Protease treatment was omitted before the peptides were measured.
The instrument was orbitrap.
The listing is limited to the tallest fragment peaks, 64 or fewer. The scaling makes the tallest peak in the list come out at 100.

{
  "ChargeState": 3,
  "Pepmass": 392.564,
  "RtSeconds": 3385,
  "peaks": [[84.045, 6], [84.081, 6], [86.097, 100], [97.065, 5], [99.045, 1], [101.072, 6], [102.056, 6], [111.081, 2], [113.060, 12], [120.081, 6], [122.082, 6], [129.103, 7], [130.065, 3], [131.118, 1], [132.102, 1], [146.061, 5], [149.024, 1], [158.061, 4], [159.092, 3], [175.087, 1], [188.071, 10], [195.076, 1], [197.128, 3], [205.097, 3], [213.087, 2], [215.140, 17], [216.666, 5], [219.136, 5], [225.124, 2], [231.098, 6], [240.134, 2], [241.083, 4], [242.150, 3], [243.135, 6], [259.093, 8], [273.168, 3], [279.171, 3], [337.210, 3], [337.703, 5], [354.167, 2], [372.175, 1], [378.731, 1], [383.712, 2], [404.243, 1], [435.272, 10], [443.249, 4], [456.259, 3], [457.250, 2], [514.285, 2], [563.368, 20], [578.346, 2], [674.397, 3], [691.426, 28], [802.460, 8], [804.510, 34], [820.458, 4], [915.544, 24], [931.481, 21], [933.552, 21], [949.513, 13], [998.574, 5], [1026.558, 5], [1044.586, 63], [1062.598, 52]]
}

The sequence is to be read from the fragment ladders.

The precursor at m/z 392.564, charge 3+, has a neutral mass of 1174.670 Da.

We read the y series from the C-terminus, starting from water plus a proton (19.018):
y1 132.102: +113.084 = L/I
y2 279.171: +147.069 = F
y3 435.272: +156.101 = R
y4 563.368: +128.096 = K
y5 691.426: +128.058 = Q
y6 804.510: +113.084 = L/I
y7 933.552: +129.042 = E
y8 1062.598: +129.046 = E
Last y ion to whole peptide (MH+): 113.08 = L/I

b series | from N-terminus | start H+ (1.007):
b2 243.135: +242.128 = tentatively E + L/I, or K + N, order unknown
b3 372.175: +129.040 = E
b? 1044.586: +672.411 = a gap, left open
Gap from the last b ion to MH+ - H2O: 113.08 = L/I

Match: LEELQKRFI, calculated mass 1174.671 Da. The steps do not tell L from I, so the letters chosen there are not shown by the ladders.

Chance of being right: 99%
Fragment matches: 84.045 imm. E-H2O, 84.081 imm. K-NH3, 86.097 imm. L/I, 101.072 imm. Q, 102.056 imm. E, 120.081 imm. F, 132.102 y1, 215.140 a2, 225.124 b2-H2O, 231.098 int. EE-CO, 241.083 int. EE-H2O, 242.150 int. LQ, 243.135 b2, 259.093 int. EE, 279.171 y2, 337.703 y5-NH3^2+, 354.167 b3-H2O, 372.175 b3, 435.272 y3, 514.285 b8-NH3^2+, 563.368 y4, 674.397 y5-NH3, 691.426 y5, 804.510 y6, 915.544 y7-H2O, 933.552 y7, 1044.586 b8, 1062.598 y8